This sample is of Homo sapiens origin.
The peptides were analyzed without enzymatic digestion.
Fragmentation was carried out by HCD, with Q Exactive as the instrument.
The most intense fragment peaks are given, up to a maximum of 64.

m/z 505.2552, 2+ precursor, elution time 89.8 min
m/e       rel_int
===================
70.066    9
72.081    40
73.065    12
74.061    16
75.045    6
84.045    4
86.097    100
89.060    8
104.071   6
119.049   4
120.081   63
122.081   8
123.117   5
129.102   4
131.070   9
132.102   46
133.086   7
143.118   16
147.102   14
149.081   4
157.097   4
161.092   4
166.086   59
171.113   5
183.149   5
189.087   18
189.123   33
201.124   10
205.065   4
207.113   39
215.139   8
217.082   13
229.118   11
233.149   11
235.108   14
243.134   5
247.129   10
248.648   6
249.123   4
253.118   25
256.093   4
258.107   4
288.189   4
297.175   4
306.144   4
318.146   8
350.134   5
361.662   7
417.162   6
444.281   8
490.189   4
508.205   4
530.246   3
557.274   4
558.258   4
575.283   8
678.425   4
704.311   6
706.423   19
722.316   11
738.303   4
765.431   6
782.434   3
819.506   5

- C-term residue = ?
  Leucine or isoleucine, written L/I.

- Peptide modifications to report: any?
  Yes. Modification list: oxidation on M6.

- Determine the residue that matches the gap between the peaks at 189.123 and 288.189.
  Measured gap 99.066 versus residue mass 99.068: a match to valine (V).

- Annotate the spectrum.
  y1 +L at 132.102 | y2 +G at 189.123 | y3 +V at 288.189 | b2 +QE at 258.107 | b5 +FLG at 575.283 | b6 +M(ox) at 722.316 | y2-H2O at 171.113 | b5-H2O at 557.274 | b5-NH3 at 558.258 | b6-H2O at 704.311 | internal-VG-CO at 129.102 | internal-VG at 157.097 | internal-GM(ox) at 205.065 | internal-LGM(ox) at 318.146 | Imm-V at 72.081 | Imm-E-H2O at 84.045 | Imm-L/I at 86.097 | Imm-F at 120.081

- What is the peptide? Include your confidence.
  QEFLGM(ox)VGL (confidence 0.98)

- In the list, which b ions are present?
  b2, b5 and b6.

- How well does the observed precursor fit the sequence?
  Computed m/z 505.2548, giving +0.8 ppm error.

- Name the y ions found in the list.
  y1, y2 and y3.